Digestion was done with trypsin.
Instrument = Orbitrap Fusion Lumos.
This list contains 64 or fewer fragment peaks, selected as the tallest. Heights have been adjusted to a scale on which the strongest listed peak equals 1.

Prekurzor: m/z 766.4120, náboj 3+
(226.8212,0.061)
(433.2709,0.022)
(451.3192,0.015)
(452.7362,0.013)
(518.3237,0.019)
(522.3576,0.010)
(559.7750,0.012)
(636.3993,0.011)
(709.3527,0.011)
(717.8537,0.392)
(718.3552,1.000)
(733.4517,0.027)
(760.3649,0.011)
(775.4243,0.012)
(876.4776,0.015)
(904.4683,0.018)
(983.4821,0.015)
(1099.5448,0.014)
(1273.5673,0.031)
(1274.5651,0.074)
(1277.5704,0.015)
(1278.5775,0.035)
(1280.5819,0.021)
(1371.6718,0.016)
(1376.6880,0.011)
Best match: (+304.21)-AAAT(+27.99)QEMTLVDTPNAK(+304.21), 40%; or something unlisted, 60%
Matched peaks: y1 at 451.32, y2 at 522.36, y3 at 636.40, y4 at 733.45, b3 at 518.32, b5 at 775.42, b6 at 904.47, a6 at 876.48